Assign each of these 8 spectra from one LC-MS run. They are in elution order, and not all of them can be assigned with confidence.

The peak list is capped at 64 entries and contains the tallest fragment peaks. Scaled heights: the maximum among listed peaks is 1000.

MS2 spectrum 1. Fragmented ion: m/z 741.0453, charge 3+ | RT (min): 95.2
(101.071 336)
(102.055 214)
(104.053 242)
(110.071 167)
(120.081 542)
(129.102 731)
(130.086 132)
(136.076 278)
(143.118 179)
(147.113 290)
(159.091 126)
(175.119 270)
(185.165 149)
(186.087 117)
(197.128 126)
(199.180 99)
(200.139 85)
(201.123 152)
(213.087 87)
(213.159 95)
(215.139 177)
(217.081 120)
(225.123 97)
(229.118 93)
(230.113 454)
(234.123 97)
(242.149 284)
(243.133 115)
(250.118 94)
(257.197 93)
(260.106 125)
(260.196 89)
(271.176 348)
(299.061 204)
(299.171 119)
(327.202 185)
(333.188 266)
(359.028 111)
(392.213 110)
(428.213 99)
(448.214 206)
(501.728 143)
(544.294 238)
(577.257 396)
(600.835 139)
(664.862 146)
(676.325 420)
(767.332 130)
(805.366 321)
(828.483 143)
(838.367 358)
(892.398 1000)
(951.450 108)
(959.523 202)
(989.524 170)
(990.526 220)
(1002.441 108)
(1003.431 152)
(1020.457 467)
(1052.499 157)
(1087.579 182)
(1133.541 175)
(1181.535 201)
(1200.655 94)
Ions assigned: [(175.119, "y1"), (333.188, "y3"), (448.214, "y4"), (577.257, "y5"), (676.325, "y6"), (805.366, "y7"), (892.398, "y8"), (1020.457, "y9"), (1133.541, "y10"), (257.197, "b2"), (129.102, "b2^2"), (828.483, "b7"), (959.523, "b8"), (1087.579, "b9"), (544.294, "b9^2"), (1200.655, "b10"), (600.835, "b10^2"), (664.862, "b11^2"), (1002.441, "y9-H2O"), (1003.431, "y9-NH3"), (501.728, "y9-H2O^2"), (201.123, "DL-CO internal"), (215.139, "LE-CO internal"), (217.081, "TD internal"), (225.123, "LE-H2O internal"), (229.118, "DL internal"), (242.149, "QL internal"), (243.133, "LE internal"), (260.106, "MQ internal"), (101.071, "imm. Q"), (102.055, "imm. E"), (104.053, "imm. M")]
Leading candidate: KKLETDLMQLQSEVEDASR at M+1
Confidence: probable

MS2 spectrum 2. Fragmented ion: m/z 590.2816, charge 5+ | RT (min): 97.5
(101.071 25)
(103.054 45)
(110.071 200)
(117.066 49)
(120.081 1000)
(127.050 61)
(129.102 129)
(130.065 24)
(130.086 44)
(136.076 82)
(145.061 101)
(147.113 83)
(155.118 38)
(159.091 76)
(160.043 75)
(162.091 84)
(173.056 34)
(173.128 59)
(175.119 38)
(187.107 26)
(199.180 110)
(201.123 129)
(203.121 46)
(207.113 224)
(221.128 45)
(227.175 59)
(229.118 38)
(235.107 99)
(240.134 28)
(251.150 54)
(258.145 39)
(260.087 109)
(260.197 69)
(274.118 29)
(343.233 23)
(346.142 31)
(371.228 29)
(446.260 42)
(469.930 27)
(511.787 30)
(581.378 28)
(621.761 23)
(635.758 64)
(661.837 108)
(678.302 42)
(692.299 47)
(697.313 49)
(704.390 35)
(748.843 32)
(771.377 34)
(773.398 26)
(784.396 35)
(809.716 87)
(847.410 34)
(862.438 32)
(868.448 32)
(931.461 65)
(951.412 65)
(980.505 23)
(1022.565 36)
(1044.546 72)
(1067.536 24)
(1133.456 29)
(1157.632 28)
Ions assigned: [(147.113, "y1"), (260.197, "y2"), (446.260, "y4"), (784.396, "y7"), (931.461, "y8"), (1044.546, "y9"), (1157.632, "y10"), (704.390, "y12^2"), (469.930, "y12^3"), (771.377, "y19^3"), (809.716, "y20^3"), (847.410, "y21^3"), (235.107, "b2"), (129.102, "y1-H2O"), (130.086, "y1-NH3"), (371.228, "y3-H2O"), (274.118, "b3-H2O"), (207.113, "a2"), (117.066, "SG-CO internal"), (127.050, "SG-H2O internal"), (145.061, "SG internal"), (173.056, "GD internal"), (199.180, "IL-CO internal"), (201.123, "DL-CO internal"), (227.175, "IL internal"), (229.118, "DL internal"), (251.150, "LH internal"), (260.087, "SGD internal"), (101.071, "imm. Q"), (110.071, "imm. H"), (120.081, "imm. F")]
Leading candidate: FSGDLDDQTC(cam)REDLHILFSNHGEIK at M+1
Confidence: probable

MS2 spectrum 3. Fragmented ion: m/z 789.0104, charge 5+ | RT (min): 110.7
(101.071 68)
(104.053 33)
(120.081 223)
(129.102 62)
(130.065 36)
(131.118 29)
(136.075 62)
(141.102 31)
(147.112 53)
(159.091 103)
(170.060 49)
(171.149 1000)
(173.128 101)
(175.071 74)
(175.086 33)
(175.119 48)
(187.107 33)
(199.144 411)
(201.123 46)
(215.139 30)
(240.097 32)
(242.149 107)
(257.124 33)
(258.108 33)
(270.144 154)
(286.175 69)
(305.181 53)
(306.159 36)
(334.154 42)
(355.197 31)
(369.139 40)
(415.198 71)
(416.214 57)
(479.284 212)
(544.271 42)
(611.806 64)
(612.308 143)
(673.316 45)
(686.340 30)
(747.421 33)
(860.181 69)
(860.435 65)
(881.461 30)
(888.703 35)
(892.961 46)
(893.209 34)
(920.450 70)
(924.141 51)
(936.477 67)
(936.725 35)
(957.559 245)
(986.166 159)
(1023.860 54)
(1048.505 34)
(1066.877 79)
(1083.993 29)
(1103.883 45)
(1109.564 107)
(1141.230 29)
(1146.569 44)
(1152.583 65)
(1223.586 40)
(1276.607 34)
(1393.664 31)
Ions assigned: [(147.112, "y1"), (747.421, "y6"), (957.559, "y8"), (479.284, "y8^2"), (924.141, "y23^3"), (986.166, "y24^3"), (1023.860, "y25^3"), (1066.877, "y26^3"), (1109.564, "y27^3"), (199.144, "b2"), (286.175, "b3"), (129.102, "y1-H2O"), (355.197, "b4-H2O"), (171.149, "a2"), (173.128, "SL-CO internal"), (175.071, "SS internal"), (187.107, "VS internal"), (201.123, "SL internal"), (215.139, "TL internal"), (240.097, "QE-H2O internal"), (242.149, "LQ internal"), (257.124, "QQ internal"), (258.108, "QE internal"), (416.214, "SSLQ internal"), (101.071, "imm. Q"), (159.091, "imm. W")]
Leading candidate: VVSSLQQEIWEEEDLNRKEIQDSQVPLEKETLK at M+1
Confidence: probable

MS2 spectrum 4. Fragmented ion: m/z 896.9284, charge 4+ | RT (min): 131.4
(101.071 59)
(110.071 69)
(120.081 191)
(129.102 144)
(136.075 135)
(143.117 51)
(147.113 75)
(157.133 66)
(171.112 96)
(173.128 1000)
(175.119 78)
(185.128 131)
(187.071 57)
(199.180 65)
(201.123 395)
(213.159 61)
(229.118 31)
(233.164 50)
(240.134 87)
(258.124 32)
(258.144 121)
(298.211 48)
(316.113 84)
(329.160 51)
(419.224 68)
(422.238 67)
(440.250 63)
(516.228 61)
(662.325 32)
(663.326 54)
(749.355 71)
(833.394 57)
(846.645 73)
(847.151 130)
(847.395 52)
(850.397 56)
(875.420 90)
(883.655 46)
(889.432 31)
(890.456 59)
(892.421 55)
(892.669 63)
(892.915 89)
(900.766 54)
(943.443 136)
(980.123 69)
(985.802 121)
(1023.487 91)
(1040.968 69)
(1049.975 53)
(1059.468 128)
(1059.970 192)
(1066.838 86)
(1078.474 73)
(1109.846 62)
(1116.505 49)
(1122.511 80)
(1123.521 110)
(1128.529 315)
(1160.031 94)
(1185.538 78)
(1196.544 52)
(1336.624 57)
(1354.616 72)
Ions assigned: [(175.119, "y1"), (1078.474, "y17^2"), (1185.538, "y19^2"), (833.394, "y20^3"), (985.802, "y24^3"), (1023.487, "y25^3"), (1128.529, "y28^3"), (846.645, "y28^4"), (201.123, "b2"), (258.144, "b3"), (516.228, "b5"), (240.134, "b3-H2O"), (173.128, "a2"), (892.421, "p-NH3^4"), (143.117, "LG-CO internal"), (171.112, "LG internal"), (187.071, "GE internal"), (316.113, "GEE internal"), (101.071, "imm. Q"), (110.071, "imm. H"), (892.669, "p-NH3^4 M+1"), (892.915, "p-NH3^4 M+2")]
Leading candidate: SLGEEIQESLKTLENQSHETLERENQEC(cam)PR at M+1
Confidence: probable

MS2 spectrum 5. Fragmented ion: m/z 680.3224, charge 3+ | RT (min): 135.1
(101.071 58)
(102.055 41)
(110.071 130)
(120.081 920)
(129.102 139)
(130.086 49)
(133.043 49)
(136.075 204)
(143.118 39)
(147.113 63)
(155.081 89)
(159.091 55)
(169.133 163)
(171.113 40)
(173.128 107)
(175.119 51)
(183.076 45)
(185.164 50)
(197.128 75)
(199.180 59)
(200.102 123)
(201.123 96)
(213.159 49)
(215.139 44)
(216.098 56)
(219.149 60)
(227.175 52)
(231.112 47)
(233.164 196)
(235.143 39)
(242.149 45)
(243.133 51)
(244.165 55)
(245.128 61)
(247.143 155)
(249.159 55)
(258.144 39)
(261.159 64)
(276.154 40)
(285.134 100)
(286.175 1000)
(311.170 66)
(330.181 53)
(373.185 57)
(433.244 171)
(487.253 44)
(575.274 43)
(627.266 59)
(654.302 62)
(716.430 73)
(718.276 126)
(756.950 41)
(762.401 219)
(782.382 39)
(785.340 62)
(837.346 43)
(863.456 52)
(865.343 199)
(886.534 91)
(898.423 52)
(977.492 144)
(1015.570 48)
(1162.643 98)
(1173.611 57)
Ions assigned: [(147.113, "y1"), (276.154, "y2"), (762.401, "y6"), (863.456, "y7"), (977.492, "y8"), (1173.611, "y10"), (285.134, "b2"), (718.276, "b5"), (865.343, "b6"), (129.102, "y1-H2O"), (130.086, "y1-NH3"), (258.144, "y2-H2O"), (837.346, "a6"), (311.170, "PVN internal"), (487.253, "PFLE internal"), (102.055, "imm. E"), (110.071, "imm. H"), (120.081, "imm. F"), (133.043, "imm. C(cam)"), (159.091, "imm. W")]
Leading candidate: HFWSC(cam)FPVNTPFLEEK at M+1
Confidence: probable

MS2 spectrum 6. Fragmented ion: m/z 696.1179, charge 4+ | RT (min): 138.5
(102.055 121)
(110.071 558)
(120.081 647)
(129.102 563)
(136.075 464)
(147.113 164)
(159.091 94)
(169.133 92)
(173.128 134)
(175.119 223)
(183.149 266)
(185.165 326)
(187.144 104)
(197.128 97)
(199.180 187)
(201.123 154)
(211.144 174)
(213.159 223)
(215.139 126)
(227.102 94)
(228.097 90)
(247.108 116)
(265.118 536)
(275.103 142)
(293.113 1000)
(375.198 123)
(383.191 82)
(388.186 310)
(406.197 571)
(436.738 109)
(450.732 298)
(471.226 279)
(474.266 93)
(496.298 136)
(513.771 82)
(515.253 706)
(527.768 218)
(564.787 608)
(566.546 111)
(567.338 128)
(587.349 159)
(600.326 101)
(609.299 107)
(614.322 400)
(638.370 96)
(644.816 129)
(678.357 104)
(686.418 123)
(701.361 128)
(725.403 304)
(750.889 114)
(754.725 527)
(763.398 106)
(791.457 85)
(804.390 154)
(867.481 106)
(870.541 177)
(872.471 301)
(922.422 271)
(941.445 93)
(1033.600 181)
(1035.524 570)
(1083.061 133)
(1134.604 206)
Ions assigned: [(175.119, "y1"), (496.298, "y4"), (567.338, "y5"), (638.370, "y6"), (725.403, "y7"), (872.471, "y8"), (436.738, "y8^2"), (1134.604, "y10"), (1083.061, "y19^2"), (754.725, "y20^3"), (293.113, "b2"), (406.197, "b3"), (275.103, "b2-H2O"), (388.186, "b3-H2O"), (701.361, "b12-NH3^2"), (102.055, "a1"), (265.118, "a2"), (183.149, "LP-CO internal"), (211.144, "LP internal"), (227.102, "PE internal"), (110.071, "imm. H"), (120.081, "imm. F"), (136.075, "imm. Y")]
Leading candidate: EYLLPPETQPLHEVVYFSAAHALR at M+1
Confidence: probable

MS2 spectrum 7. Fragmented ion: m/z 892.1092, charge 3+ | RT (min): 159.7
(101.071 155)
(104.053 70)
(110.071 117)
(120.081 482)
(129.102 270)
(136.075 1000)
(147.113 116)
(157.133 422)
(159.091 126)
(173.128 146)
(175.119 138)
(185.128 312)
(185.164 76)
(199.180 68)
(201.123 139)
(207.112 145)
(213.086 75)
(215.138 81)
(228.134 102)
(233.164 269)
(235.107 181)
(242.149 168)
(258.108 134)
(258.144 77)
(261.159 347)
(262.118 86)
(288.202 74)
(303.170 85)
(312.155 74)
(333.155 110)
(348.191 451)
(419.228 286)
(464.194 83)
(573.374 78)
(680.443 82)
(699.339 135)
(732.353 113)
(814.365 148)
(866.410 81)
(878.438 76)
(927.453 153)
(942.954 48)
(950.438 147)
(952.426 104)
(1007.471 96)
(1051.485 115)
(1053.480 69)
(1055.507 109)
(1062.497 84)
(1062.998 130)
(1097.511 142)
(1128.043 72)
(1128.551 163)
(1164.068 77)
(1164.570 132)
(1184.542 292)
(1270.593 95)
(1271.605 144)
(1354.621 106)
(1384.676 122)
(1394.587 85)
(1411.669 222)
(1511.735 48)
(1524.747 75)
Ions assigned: [(147.113, "y1"), (699.339, "y6"), (814.365, "y7"), (927.453, "y8"), (1055.507, "y9"), (1270.593, "y11"), (1511.735, "y13"), (878.438, "y15^2"), (942.954, "y16^2"), (1007.471, "y17^2"), (1128.043, "y19^2"), (185.128, "b2"), (348.191, "b3"), (419.228, "b4"), (129.102, "y1-H2O"), (1062.497, "y18-H2O^2"), (1062.998, "y18-NH3^2"), (157.133, "a2"), (101.071, "imm. Q"), (104.053, "imm. M"), (110.071, "imm. H"), (136.075, "imm. Y"), (1128.551, "y19^2 M+1"), (1271.605, "y11 M+1")]
Leading candidate: ALYALQEEMLQLSQQLDASEQHK at M+1
Confidence: likely
Alternative assignments: ALYALQ(deam)EEMLQLSQQLDASEQHK, unlikely

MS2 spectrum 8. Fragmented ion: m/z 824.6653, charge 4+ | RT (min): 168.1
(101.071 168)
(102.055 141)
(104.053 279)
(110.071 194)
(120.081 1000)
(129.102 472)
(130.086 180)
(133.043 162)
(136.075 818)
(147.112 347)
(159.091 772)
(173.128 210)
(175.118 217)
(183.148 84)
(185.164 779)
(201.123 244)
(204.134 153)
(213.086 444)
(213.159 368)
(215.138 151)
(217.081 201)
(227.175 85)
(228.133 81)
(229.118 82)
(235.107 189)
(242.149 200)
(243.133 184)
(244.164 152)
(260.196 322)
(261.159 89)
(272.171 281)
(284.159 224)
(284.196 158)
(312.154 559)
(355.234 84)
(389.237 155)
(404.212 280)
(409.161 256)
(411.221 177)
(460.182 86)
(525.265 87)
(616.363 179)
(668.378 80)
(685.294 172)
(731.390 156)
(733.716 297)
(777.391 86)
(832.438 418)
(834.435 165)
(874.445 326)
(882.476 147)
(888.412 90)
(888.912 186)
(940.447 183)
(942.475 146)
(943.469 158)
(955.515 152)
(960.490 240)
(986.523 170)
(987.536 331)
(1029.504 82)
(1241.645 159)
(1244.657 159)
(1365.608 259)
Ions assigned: [(147.112, "y1"), (260.196, "y2"), (389.237, "y3"), (616.363, "y5"), (731.390, "y6"), (832.438, "y7"), (960.490, "y8"), (1365.608, "y11"), (888.412, "y15^2"), (213.159, "b2"), (284.196, "b3"), (355.234, "b4"), (986.523, "b10"), (129.102, "y1-H2O"), (130.086, "y1-NH3"), (943.469, "y8-NH3"), (668.378, "b7-H2O"), (1241.645, "b13-H2O"), (185.164, "a2"), (312.154, "PDV internal"), (411.221, "PDVV internal"), (525.265, "PDVVN internal"), (685.294, "PDVVNC(cam) internal"), (101.071, "imm. Q"), (102.055, "imm. E"), (104.053, "imm. M"), (120.081, "imm. F"), (133.043, "imm. C(cam)"), (888.912, "y15^2 M+1")]
Leading candidate: VIAAMTVGKDVSSLFPDVVNC(cam)MQTDNLELK at M+1
Confidence: probable

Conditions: Sample organism: Homo sapiens. Experimental condition: method: strong cation exchange fractionation; extract: strong cation exchange peptide fraction; fraction: SCX fraction X. The sample was digested using trypsin. Precursors were fragmented using HCD.